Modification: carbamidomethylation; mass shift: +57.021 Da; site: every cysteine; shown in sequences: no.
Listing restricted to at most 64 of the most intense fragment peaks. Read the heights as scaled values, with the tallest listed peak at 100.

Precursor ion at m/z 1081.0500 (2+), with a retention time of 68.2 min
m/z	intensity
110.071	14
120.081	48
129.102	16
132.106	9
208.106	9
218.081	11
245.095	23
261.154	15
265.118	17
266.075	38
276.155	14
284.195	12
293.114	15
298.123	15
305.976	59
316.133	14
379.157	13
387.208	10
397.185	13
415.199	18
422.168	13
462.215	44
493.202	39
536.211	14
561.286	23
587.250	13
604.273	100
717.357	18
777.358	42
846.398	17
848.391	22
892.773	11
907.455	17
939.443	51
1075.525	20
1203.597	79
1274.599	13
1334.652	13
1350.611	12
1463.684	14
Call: LGIPMSVLM[Oxidation]GANIASEVADEK
Posterior probability: 0.99
Other possibilities: none found
Mods: oxidation on M9; Formula: C92H157N23O32S2; Precursor mass error: +2.2 ppm; Explained intensity: 40%; Backbone bonds with an ion: 10 of 20; Observed mass: 2160.085 Da; Residues the ladder does not order: L1-I3, P4-V7, G10-A11, N12-I13, S15-E16, A18-D19, E20-K21
Identified fragments:
110.071	14	?
120.081	48	?
129.102	16	y1-H2O+
132.106	9	?
208.106	9	?
218.081	11	?
245.095	23	?
261.154	15	?
265.118	17	?
266.075	38	?
276.155	14	y2+
284.195	12	b3+
293.114	15	?
298.123	15	?
305.976	59	?
316.133	14	int. PMS
379.157	13	?
387.208	10	?
397.185	13	?
415.199	18	int. PMSV
422.168	13	?
462.215	44	y4+
493.202	39	?
536.211	14	?
561.286	23	y5+
587.250	13	?
604.273	100	?
717.357	18	?
777.358	42	y7+
846.398	17	?
848.391	22	y8+
892.773	11	?
907.455	17	?
939.443	51	y18++
1075.525	20	y10+
1203.597	79	y12+
1274.599	13	?
1334.652	13	?
1350.611	12	y13+
1463.684	14	y14+

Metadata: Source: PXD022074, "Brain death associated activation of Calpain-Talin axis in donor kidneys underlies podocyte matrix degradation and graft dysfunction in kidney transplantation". The sample derives from Homo sapiens. Sample details: run type: fraction series; material: kidney cortex biopsy, pooled; fraction: gel slice 16. The peptides result from digestion with trypsin. Acquisition instrument: Q Exactive HF.